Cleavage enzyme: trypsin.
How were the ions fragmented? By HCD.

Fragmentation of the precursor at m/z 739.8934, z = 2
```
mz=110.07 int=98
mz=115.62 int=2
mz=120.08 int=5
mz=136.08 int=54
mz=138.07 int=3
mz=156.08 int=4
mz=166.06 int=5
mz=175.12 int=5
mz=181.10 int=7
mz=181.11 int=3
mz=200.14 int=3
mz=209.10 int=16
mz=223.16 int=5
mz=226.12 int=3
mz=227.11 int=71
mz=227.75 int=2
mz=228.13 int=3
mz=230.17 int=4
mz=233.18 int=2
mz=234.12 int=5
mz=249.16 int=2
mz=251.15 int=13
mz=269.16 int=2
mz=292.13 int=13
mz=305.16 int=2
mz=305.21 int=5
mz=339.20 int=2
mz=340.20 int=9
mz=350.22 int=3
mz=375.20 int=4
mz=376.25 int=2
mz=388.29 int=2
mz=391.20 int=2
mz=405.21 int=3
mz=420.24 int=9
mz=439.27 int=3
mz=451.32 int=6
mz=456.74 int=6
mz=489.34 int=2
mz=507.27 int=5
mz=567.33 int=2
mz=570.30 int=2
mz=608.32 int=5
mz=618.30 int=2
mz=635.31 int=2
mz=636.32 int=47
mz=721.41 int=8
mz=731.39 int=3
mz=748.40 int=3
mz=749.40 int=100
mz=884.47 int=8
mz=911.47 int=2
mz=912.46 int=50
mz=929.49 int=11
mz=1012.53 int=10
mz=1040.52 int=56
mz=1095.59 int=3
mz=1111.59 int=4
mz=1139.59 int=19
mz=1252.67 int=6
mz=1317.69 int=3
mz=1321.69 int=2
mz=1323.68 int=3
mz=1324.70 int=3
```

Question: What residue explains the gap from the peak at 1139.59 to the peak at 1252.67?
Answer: The residue mass of leucine or isoleucine (L/I) is 113.08, which matches the gap of 113.08.

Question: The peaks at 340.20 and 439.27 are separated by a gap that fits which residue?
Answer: For a gap of 99.07, the match is valine (V), with residue mass 99.07.

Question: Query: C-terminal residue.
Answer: That is alanine (A).

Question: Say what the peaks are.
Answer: y2 +HA (227.11); y3 +L (340.20); y4 +V (439.27); y5 +Q (567.33); b1 +[TMTpro]-D (420.24); b2 +S (507.27); b3 +E (636.32); b4 +L (749.40); b5 +Y (912.46); b6 +Q (1040.52); b7 +V (1139.59); b8 +L (1252.67); y2-18 (209.10); b3-18 (618.30); a3 (608.32); a4 (721.41); a5 (884.47); a6 (1012.53); a7 (1111.59); int. QV-28 (200.14); int. LH-28 (223.16); int. QV (228.13); int. LH (251.15); int. YQ (292.13); int. VLH (350.22); int. YQV (391.20); int. LYQ (405.21); H immonium (110.07); Y immonium (136.08); intact tag (305.21)

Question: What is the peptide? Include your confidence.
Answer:
1) [TMTpro]-DSELYQVLHA, 99%

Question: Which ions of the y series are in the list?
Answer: y2, y3, y4 and y5.

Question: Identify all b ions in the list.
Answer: b1, b2, b3, b4, b5, b6, b7 and b8.